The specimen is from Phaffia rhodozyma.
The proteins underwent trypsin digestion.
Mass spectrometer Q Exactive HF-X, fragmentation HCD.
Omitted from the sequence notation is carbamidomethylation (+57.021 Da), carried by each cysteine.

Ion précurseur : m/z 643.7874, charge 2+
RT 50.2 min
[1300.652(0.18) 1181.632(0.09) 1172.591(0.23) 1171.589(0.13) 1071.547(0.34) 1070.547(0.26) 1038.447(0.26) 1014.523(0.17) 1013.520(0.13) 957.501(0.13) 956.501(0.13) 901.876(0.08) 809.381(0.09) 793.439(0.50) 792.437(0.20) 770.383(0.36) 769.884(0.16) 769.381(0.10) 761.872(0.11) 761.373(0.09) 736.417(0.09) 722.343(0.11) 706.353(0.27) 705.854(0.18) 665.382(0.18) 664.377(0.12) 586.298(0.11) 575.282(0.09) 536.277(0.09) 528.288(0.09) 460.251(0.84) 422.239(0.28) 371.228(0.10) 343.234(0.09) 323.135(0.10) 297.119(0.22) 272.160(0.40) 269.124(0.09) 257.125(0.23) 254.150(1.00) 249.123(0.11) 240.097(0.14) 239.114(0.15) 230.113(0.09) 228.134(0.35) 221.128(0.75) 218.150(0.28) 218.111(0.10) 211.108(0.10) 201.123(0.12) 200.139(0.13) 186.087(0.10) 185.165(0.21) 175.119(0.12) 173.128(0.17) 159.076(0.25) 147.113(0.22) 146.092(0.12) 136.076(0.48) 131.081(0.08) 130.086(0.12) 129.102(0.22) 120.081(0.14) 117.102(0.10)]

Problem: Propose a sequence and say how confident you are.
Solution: TFDNSFDPSTR
Posterior probability: 0.99

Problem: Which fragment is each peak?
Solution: 460.251: y4; 221.128: a2; 1038.447: y9; 120.081: immonium F; 175.119: y1; 722.343: y6; 249.123: b2; 575.282: y5; 809.381: y7

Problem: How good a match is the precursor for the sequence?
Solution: Theoretical m/z 643.7860; mass error +2.1 ppm.

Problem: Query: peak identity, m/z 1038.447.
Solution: m/z 1038.447: y9, the last 9 residues (DNSFDPSTR), charge 1+.

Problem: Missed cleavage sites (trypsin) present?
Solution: None present.

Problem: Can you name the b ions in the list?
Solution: b2.